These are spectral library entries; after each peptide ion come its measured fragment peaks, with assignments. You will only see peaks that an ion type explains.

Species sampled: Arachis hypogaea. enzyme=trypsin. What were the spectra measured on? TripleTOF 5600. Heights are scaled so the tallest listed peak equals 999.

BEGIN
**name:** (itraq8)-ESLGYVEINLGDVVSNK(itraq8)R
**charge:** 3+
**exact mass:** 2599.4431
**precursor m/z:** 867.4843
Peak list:
136.0758 999 = Y immonium | 158.0915 175 = y1-NH3 |
175.1195 654 = y1 | 305.2130 381 = intact tag |
434.2593 449 = b1 | 521.2946 206 = b2 |
634.3600 190 = b3 | 634.3843 183 = SNK(itraq8) internal |
691.3817 442 = b4 | 791.4549 166 = y4-NH3 |
826.4534 198 = a5 | 854.4703 306 = b5 |
1006.6245 290 = y6 | 1082.5691 632 = b7 |
1178.6637 221 = y8 | 1405.7892 205 = y10
END
Estimated probability: 0.99